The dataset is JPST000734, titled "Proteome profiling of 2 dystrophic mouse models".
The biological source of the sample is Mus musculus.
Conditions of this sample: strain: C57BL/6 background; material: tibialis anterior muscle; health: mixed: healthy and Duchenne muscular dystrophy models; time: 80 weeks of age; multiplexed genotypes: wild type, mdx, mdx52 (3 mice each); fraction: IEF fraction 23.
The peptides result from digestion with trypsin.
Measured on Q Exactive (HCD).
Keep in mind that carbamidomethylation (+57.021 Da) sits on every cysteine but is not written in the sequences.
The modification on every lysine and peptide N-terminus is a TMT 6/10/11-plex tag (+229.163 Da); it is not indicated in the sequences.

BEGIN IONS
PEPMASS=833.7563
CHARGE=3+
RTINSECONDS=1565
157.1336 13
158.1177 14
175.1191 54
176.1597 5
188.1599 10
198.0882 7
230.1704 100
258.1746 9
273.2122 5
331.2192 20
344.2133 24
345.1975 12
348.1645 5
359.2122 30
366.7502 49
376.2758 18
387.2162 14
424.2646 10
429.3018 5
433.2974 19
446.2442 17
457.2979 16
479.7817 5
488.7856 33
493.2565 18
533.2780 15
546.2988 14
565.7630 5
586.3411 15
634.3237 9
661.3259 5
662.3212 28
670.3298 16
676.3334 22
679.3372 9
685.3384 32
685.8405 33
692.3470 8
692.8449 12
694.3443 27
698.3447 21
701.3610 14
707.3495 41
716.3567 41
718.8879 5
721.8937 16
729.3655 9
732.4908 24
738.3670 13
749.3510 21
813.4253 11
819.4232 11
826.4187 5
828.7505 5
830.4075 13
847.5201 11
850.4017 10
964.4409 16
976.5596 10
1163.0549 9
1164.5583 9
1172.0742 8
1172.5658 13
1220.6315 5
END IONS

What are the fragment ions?
tag ion (230.1704); y1 (175.1191); y4(2+) (366.7502); y6(2+) (488.7856); y16(3+) (685.3384); b1 (359.2122); b4 (662.3212); y4 (732.4908); b5 (749.3510); a1 (331.2192); b2 (446.2442); b7 (964.4409); b3 (533.2780); y7(2+) (546.2988); y5 (847.5201); y6 (976.5596); y5(2+) (424.2646); b6 (850.4017); a4 (634.3237); y8 (1220.6315); y6-18(2+) (479.7817)

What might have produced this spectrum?
1. ESSESTNTTIEDEDTKVR, high